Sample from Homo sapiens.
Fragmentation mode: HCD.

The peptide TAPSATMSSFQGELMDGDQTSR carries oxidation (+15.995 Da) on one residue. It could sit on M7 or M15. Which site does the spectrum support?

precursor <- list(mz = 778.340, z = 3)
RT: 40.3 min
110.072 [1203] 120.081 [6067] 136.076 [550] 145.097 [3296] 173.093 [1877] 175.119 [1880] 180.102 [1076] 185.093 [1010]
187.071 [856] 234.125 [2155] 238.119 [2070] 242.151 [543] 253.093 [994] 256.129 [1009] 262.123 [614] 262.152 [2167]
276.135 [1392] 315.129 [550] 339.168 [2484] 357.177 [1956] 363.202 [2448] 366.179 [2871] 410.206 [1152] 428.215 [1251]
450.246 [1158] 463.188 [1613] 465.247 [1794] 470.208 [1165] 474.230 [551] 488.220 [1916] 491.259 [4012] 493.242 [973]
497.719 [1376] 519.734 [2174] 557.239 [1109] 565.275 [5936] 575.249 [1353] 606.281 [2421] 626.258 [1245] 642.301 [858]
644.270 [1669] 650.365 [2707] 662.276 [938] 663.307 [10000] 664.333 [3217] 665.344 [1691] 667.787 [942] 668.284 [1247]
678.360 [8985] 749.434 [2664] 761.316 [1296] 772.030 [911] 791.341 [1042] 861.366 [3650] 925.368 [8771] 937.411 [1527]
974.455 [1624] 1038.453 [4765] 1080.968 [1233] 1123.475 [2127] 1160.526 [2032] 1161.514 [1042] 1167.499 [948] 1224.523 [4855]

The site of modification is M15; the peptide is TAPSATMSSFQGELM[+15.9949]DGDQTSR. Placement on M15 fits y8 at 925.368, y9 at 1038.453 and y11 at 1224.523; placement on M7 does not.

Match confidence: very strong, 99%
Assignments: 120.081 imm F, 145.097 a2, 173.093 b2, 175.119 y1, 185.093 int(PS), 187.071 int(GE), 238.119 int(APS-18), 242.151 a3, 256.129 int(APS), 262.152 y2, 276.135 int(FQ), 315.129 int(QGE), 339.168 b4-18, 357.177 b4, 363.202 y3, 410.206 b5-18, 428.215 b5, 463.188 y8(2+), 474.230 y4-17, 488.220 int(PSATM), 491.259 y4, 519.734 y9(2+), 575.249 y10-18(2+), 606.281 y5, 642.301 b7-18, 663.307 y6, 667.787 y12-18(2+), 668.284 y12-17(2+), 761.316 y7-17, 861.366 y8-64, 925.368 y8, 974.455 y9-64, 1038.453 y9, 1080.968 y20(2+), 1160.526 y11-64, 1167.499 y10, 1224.523 y11